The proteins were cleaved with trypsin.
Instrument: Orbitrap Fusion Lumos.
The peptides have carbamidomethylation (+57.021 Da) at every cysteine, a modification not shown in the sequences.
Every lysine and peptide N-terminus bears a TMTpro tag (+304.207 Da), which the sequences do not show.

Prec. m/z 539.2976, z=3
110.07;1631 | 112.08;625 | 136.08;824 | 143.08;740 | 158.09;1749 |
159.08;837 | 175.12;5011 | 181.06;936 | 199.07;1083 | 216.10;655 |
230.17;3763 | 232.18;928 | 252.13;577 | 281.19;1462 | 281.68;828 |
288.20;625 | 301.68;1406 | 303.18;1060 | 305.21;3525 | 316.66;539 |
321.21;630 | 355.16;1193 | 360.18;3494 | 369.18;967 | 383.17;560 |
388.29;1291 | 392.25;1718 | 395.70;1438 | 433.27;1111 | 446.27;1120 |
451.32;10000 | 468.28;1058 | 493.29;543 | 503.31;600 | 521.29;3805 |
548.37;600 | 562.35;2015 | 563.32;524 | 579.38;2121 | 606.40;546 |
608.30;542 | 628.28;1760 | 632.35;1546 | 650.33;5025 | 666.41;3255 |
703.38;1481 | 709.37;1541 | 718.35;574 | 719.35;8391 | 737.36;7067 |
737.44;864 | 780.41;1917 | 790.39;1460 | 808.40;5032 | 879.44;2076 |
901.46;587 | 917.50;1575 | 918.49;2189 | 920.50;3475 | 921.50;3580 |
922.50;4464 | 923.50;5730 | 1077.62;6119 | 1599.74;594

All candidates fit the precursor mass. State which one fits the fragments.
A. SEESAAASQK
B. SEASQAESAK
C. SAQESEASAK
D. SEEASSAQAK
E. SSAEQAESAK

A

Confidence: 0.99
Peaks accounted for: 143.08 is int(AA) | 159.08 is int(SA) | 216.10 is int(SQ) | 281.68 is y2-NH3++ | 305.21 is tag ion | 392.25 is b1 | 451.32 is y1 | 493.29 is a2 | 521.29 is b2 | 562.35 is y2-NH3 | 579.38 is y2 | 650.33 is b3 | 666.41 is y3 | 709.37 is a4 | 719.35 is b4-H2O | 737.36 is b4 | 737.44 is y4 | 780.41 is a5 | 790.39 is b5-H2O | 808.40 is b5 | 879.44 is b6